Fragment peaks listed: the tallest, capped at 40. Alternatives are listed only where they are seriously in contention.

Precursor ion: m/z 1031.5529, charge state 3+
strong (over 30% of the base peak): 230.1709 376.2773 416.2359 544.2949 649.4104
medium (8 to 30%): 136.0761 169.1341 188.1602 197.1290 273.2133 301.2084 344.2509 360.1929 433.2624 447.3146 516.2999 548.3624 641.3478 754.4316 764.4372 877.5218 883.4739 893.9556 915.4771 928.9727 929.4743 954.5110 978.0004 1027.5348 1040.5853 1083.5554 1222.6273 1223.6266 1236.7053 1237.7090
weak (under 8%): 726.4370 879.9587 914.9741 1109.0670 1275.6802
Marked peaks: 376.2773: y1, 447.3146: y2, 548.3624: y3, 649.4104: y4, 764.4372: y5, 877.5218: y6, 1040.5853: y7, 1236.7053: y9, 301.2084: b1, 416.2359: b2, 544.2949: b3, 641.3478: b4, 754.4316: b5, 883.4739: b6, 954.5110: b7, 1083.5554: b8, 928.9727: b15++, 1222.6273: b20++, 273.2133: a1, 516.2999: a3, 726.4370: a5, 169.1341: int. PV-CO, 197.1290: int. PV, 360.1929: int. PVY, 136.0761: imm. Y, 230.1709: whole tag, 929.4743: b15++ isotope, 1237.7090: y9 isotope
Peptide call: (+229.16)-ADQPIEAERPAYQSAPVYIDTTAK(+229.16)
Confidence: 99%
Elemental formula: C132[13C]8H220N32[15N]2O44 | Precursor error: +4.4 ppm | Matched intensity: 84% | Cleavages seen: 16 of 23 | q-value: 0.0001 | Residues whose order the peaks leave open: R9-A15, P16-V17

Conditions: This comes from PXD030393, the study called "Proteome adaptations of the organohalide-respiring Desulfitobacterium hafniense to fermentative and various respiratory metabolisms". The sample under study is from Desulfitobacterium hafniense DCB-2. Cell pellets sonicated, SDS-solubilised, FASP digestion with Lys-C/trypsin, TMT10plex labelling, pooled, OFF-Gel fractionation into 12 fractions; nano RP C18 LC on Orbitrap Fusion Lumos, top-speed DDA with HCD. Conditions of this sample: strain: DCB-2; material: cells; extract: OFF-Gel peptide fraction; fraction: 01. For digestion, trypsin was used. Acquired on Orbitrap Fusion Lumos with HCD.